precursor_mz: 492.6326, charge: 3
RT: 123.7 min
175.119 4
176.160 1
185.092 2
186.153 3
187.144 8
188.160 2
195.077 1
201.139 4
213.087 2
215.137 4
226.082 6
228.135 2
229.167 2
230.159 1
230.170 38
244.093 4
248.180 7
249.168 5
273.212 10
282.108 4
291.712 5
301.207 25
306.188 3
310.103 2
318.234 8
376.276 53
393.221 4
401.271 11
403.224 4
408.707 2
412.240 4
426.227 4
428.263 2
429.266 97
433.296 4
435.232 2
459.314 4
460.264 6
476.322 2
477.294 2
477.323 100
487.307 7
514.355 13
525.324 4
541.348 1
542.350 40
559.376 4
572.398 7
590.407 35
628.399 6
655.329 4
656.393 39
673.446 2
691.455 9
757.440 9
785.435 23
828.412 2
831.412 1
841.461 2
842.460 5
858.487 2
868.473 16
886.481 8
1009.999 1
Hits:
1) [TMT6plex]-AQLNETLTK[TMT6plex] [99%]
Modifications: a TMT 6/10/11-plex tag on the N-terminus and a TMT 6/10/11-plex tag on K9; Elemental formula: C59[13C]8H116N14[15N]2O20; Calculated mass: 1474.8761 Da; Mass error: -0.1 ppm; Cleavages seen: 8 of 8; Organism: Homo sapiens; Order not fixed by the main ion series: none
Fragment matches: 376.28 -> y1+ | 477.32 -> y2+ | 590.41 -> y3+ | 691.46 -> y4+ | 301.21 -> b1+ | 429.27 -> b2+ | 542.35 -> b3+ | 656.39 -> b4+ | 785.44 -> b5+ | 886.48 -> b6+ | 459.31 -> y2-H2O+ | 230.16 -> y2-H2O++ | 572.40 -> y3-H2O+ | 673.45 -> y4-H2O+ | 412.24 -> b2-NH3+ | 525.32 -> b3-NH3+ | 868.47 -> b6-H2O+ | 273.21 -> a1+ | 401.27 -> a2+ | 514.36 -> a3+ | 628.40 -> a4+ | 757.44 -> a5+ | 858.49 -> a6+ | 187.14 -> int(TL-CO) | 215.14 -> int(TL) | 226.08 -> int(NE-H2O) | 228.14 -> int(LN) | 244.09 -> int(NE) | 230.17 -> intact tag

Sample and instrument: Species sampled: Homo sapiens. Recorded for this sample: material: lung tissue; clinical group: never-smoker lung adenocarcinoma without EGFR or ALK alteration; extract: tryptic peptides, high-pH reversed-phase fraction, global proteome; fraction: 22. Proteins were digested with trypsin. The instrument in this experiment was Q Exactive; ions were fragmented by HCD.